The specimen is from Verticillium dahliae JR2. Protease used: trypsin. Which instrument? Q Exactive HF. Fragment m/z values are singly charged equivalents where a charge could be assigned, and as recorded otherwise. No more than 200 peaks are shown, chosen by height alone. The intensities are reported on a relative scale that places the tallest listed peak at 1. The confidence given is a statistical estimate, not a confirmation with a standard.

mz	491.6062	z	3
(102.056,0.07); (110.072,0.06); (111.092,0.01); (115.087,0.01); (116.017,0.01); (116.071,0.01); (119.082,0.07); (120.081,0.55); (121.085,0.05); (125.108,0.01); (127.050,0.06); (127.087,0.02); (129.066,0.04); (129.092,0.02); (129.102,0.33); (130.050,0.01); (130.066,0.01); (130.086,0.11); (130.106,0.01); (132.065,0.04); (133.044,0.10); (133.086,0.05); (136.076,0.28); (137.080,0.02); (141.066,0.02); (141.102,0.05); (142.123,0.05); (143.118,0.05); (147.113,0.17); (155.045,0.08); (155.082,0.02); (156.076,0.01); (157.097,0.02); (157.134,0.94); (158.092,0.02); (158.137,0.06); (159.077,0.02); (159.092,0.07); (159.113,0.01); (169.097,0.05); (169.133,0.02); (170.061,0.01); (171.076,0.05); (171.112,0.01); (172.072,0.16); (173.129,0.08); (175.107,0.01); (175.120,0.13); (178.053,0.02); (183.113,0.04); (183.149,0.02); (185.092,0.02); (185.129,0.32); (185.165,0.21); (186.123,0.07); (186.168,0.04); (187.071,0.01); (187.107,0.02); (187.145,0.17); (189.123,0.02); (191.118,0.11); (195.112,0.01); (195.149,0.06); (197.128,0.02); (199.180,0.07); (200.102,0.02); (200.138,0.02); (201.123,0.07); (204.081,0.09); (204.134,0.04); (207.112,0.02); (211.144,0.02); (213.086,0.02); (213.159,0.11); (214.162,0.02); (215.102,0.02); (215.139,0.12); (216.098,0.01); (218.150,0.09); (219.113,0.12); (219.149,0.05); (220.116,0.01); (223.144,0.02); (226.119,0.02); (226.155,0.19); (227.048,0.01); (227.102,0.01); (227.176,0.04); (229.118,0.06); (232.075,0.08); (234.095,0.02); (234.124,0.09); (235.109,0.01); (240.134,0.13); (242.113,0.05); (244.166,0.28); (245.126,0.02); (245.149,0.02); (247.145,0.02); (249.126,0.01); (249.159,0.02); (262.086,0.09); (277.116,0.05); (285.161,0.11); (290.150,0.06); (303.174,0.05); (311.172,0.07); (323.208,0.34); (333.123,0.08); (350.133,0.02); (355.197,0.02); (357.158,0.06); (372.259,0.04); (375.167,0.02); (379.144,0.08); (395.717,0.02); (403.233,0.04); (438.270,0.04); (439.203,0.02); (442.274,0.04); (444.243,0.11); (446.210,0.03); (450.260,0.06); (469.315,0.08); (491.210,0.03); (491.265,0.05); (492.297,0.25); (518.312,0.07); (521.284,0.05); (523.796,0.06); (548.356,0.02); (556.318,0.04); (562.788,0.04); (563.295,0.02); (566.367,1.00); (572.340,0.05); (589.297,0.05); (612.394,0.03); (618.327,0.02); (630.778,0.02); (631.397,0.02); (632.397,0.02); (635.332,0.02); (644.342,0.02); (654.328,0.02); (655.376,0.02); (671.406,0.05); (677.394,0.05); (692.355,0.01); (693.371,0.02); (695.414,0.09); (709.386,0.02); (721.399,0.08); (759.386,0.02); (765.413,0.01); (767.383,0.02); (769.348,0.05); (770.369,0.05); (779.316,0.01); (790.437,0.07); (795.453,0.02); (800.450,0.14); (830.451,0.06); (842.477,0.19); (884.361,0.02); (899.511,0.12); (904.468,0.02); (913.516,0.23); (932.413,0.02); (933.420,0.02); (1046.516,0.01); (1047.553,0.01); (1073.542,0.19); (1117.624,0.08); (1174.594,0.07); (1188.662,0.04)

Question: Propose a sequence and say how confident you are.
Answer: GNLAAFVEVKPEAK (confident)

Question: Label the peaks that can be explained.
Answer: 147.11 [y1], 218.15 [y2], 444.24 [y4], 572.34 [y5], 671.41 [y6], 800.45 [y7], 899.51 [y8], 450.26 [y8^2], 523.80 [y9^2], 1117.62 [y10], 1188.66 [y11], 172.07 [b2], 129.10 [y1-H2O], 130.09 [y1-NH3], 200.14 [y2-H2O], 201.12 [y2-NH3], 155.05 [b2-NH3], 102.06 [imm. E], 120.08 [imm. F], 121.09 [imm. F iso1]

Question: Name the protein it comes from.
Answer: ABC transporter domain-containing protein (BJF96_g5344, A0A2J8C330), residues 665 to 678.

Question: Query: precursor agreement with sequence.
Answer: The m/z should be 491.6084 in theory, so the error is -4.5 ppm.

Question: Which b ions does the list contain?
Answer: b2.